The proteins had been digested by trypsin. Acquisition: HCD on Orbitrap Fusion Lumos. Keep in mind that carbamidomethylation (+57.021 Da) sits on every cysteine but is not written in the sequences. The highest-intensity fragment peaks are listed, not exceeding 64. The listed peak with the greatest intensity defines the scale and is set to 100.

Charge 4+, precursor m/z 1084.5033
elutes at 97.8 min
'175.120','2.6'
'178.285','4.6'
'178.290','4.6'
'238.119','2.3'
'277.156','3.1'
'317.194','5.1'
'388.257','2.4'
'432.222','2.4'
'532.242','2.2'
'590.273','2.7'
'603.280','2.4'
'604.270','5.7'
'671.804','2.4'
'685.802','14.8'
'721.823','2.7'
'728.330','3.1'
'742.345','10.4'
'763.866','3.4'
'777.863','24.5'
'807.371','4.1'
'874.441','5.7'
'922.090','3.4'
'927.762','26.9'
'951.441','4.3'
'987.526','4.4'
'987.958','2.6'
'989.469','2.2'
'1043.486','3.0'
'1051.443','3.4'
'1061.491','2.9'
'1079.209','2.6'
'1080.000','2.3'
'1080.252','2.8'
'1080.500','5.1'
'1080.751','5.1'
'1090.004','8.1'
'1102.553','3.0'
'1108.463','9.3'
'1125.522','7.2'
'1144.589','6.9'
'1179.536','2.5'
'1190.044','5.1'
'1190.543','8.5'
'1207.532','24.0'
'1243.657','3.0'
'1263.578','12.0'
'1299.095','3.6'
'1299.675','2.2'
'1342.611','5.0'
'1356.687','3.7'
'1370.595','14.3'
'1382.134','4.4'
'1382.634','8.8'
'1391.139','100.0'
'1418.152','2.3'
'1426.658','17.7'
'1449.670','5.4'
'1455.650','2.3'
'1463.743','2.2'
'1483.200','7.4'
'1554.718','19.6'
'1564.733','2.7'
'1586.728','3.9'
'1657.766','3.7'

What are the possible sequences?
{"FFHMMLDEGVYLAPSAFEAGFMSVAHSMEDINNTIDAAR": "99%"}

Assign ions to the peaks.
1391.139 y26(2+) | 927.762 y26(3+) | 777.863 b13(2+) | 1207.532 b10 | 1554.718 b13 | 1426.658 y27(2+) | 685.802 b11(2+) | 1370.595 b11 | 1263.578 y23(2+) | 742.345 b12(2+) | 1108.463 b9 | 1382.634 y26-NH3(2+) | 1190.543 y22(2+) iso1 | 1090.004 y20(2+) | 1483.200 y28(2+) | 1125.522 y21(2+) | 604.270 b10(2+) | 874.441 y8 | 1449.670 y13 | 1080.500 precursor-NH3(4+) iso1 | 1080.751 precursor-NH3(4+) iso2 | 1190.044 y22(2+) | 317.194 y3 | 1342.611 y25(2+) | 1382.134 y26-H2O(2+) | 987.526 y9 | 951.441 y27(3+) | 807.371 b6 | 1586.728 y14 | 1657.766 y15 | 1299.095 y24(2+) | 1051.443 b8 | 277.156 YL internal | 1043.486 b18(2+) | 1102.553 y10 | 1061.491 y19(2+) | 1080.252 precursor-NH3(4+) | 1564.733 y29(2+) | 987.958 y18(2+) | 175.120 y1 | 1179.536 a10 | 603.280 PSAFEA internal | 432.222 y4 | 1080.000 precursor-H2O(4+) | 1418.152 y27-NH3(2+) | 532.242 PSAFE internal

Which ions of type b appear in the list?
b6, b8, b9, b10, b11, b12, b13 and b18.